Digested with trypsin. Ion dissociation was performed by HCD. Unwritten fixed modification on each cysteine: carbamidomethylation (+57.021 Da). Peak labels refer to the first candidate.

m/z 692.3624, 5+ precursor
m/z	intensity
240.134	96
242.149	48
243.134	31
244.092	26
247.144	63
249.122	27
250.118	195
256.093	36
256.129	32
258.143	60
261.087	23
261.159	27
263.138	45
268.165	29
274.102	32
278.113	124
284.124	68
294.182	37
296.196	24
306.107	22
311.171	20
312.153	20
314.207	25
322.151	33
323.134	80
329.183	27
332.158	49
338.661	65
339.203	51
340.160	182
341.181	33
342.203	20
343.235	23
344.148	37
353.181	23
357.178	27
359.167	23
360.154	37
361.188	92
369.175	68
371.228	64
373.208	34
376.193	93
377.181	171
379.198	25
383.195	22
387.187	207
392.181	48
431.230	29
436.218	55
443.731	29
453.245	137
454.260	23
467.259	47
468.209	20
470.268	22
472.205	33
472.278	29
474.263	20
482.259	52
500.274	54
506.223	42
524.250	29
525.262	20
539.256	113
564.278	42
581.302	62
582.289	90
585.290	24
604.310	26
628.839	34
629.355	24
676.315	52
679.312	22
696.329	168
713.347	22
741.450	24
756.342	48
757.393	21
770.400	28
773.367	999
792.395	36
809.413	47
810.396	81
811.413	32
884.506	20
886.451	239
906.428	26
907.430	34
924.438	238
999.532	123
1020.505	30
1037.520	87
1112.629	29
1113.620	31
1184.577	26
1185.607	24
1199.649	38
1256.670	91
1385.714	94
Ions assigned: 773.367 y6, 886.451 y7, 387.187 y6 2+, 999.532 y8, 539.256 y4, 240.134 internal GSL-H2O, 1385.714 y12, 376.193 y3, 361.188 internal FVN, 1256.670 y11, 338.661 y5 2+, 371.228 internal EIK, 258.143 internal GSL, 500.274 y8 2+, 676.315 y5, 756.342 y6-NH3, 1199.649 y10, 256.093 internal EGS-H2O, 628.839 y11 2+, 472.205 internal QDLD, 274.102 internal EGS, 443.731 y7 2+, 1112.629 y9, 329.183 internal SQL, 357.178 internal LQD, 244.092 b2, 314.207 internal SLL, 296.196 internal SLL-H2O, 359.167 y3-NH3, 342.203 internal LDI, 311.171 internal SQL-H2O
Potential peptides:
1) ENSQLQDLDIFVNSVEIKEGSLLLPHYNSR, probability 0.90
Modifications: none
Mass error: +6.7 ppm
Bonds covered: 11 of 29
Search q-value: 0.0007
Peptide ends: one end was not made by the enzyme